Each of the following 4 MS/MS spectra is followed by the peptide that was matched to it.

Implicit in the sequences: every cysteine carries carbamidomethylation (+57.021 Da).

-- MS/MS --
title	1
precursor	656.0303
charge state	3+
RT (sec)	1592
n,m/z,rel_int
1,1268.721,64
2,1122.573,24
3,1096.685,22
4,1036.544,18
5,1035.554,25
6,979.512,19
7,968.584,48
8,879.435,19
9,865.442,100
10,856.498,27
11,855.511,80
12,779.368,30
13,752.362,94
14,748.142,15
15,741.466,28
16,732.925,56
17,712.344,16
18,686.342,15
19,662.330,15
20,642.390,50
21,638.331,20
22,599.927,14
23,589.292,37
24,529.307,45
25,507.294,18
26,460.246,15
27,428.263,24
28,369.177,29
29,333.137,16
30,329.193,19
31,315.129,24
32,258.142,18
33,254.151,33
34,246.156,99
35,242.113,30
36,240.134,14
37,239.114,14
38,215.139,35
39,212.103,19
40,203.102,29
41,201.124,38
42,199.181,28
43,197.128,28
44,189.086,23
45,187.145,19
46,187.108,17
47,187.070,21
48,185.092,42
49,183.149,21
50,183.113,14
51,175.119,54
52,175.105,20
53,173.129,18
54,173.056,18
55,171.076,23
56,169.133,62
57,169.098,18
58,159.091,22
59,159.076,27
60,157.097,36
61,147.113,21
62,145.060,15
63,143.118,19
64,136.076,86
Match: TTGAGNPVGDKLNVITVGPR (0.99)
Chemical formula: C84H144N26O28; Order not fixed by the main ion series: G3-N6, P7-V8, G9-D10, G18-P19
Assigned peaks:
* 175.105 = a2
* 175.119 = y1
* 185.092 = b2-H2O
* 203.102 = b2
* 240.134 = int. TVG-H2O
* 242.113 = b3-H2O
* 254.151 = int. PVG
* 258.142 = int. TVG
* 329.193 = y3
* 369.177 = int. PVGD
* 428.263 = y4
* 529.307 = y5
* 642.390 = y6
* 732.925 = y14(2+)
* 741.466 = y7
* 855.511 = y8
* 968.584 = y9
* 1096.685 = y10
* 1268.721 = y12

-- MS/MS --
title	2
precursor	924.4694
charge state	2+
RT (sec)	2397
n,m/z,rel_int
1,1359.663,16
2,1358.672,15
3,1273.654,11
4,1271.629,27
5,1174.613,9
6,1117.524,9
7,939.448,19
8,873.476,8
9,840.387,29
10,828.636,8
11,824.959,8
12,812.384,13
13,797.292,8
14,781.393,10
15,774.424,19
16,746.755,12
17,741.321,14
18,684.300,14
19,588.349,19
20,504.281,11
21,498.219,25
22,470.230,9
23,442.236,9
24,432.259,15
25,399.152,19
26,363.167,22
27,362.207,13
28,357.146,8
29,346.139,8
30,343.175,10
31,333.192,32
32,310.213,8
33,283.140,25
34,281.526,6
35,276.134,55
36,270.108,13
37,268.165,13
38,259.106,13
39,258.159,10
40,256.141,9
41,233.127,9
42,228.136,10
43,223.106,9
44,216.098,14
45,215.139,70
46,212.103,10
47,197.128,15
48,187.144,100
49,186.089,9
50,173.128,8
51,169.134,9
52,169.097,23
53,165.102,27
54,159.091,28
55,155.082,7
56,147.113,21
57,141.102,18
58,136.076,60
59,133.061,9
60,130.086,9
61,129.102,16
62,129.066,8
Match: TIFQSPGDEVWGVVWK (0.99)
Chemical formula: C88H126N20O24; Order not fixed by the main ion series: T1-I2, P6-V10, G12-V13
Assigned peaks:
* 129.102 = y1-H2O
* 130.086 = y1-NH3
* 147.113 = y1
* 159.091 = immonium W
* 187.144 = a2
* 197.128 = b2-H2O
* 215.139 = b2
* 270.108 = int. PGD
* 333.192 = y2
* 343.175 = int. VWG
* 362.207 = b3
* 363.167 = int. FQS
* 399.152 = int. PGDE
* 432.259 = y3
* 498.219 = int. PGDEV
* 588.349 = y5
* 684.300 = int. PGDEVW
* 774.424 = y6
* 1271.629 = y11
* 1358.672 = y12

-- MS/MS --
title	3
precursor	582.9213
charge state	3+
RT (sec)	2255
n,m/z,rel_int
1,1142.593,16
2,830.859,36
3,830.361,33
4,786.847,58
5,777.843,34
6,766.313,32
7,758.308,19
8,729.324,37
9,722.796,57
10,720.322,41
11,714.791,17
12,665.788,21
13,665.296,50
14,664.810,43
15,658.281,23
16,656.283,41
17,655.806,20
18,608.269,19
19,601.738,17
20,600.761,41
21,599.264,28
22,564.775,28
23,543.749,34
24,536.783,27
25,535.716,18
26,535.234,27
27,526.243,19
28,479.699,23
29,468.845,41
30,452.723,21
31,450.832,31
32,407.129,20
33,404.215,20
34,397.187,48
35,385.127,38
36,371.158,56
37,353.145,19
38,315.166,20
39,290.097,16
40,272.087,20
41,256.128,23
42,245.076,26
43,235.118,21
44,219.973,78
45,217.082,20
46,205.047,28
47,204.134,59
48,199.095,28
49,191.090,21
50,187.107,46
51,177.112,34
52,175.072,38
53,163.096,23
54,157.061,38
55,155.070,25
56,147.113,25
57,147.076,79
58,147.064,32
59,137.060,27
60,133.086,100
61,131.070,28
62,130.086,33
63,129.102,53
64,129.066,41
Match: SSDEIENAFQALAEGK, carrying a calcium ion in place of two protons (+37.947 Da) at an undetermined site (0.90)
Assigned peaks:
* 129.102 = y1-H2O
* 130.086 = y1-NH3
* 147.076 = a2
* 147.113 = y1
* 157.061 = b2-H2O
* 175.072 = b2
* 187.107 = y2-NH3
* 204.134 = y2
* 272.087 = b3-H2O
* 290.097 = b3
* 315.166 = y3-H2O
* 404.215 = y4
* 599.264 = y11-H2O(2+)
* 608.269 = y11(2+)
* 655.806 = y12-H2O(2+)
* 664.810 = y12(2+)
* 720.322 = y13-H2O(2+)
* 777.843 = y14-H2O(2+)
* 786.847 = y14(2+)
* 830.361 = y15(2+)
* 830.859 = y15(2+) 13C

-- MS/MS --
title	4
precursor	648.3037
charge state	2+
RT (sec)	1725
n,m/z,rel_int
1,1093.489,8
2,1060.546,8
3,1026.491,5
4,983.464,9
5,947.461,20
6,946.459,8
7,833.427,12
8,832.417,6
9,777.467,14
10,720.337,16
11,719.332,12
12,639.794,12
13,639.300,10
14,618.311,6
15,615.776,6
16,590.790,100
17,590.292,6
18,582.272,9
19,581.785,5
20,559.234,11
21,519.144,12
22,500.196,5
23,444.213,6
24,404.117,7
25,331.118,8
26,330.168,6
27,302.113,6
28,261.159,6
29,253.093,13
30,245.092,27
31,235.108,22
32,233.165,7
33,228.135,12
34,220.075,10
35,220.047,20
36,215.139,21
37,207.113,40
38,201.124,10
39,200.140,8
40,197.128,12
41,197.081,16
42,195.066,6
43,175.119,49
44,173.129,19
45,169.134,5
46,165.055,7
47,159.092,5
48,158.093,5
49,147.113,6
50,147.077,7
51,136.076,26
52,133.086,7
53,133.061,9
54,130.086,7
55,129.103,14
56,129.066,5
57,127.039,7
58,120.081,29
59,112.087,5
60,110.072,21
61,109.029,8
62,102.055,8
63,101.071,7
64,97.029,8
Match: DHEDFLASLAR with a sodium ion in place of a proton (+21.982 Da) (unlocalised) (0.90)
Assigned peaks:
* 110.072 = immonium H
* 112.087 = immonium R-NH3
* 120.081 = immonium F
* 158.093 = y1-NH3
* 175.119 = y1
* 253.093 = b2
* 404.117 = b3
* 519.144 = b4
* 581.785 = y10-H2O(2+)
* 582.272 = y10-NH3(2+)
* 590.790 = y10(2+)
* 639.300 = parent-H2O(2+)
* 639.794 = parent-NH3(2+)
* 777.467 = y7
* 1026.491 = y9-NH3

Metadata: Proteins were proteolysed with trypsin. Instrument = Q Exactive HF; fragmentation = HCD.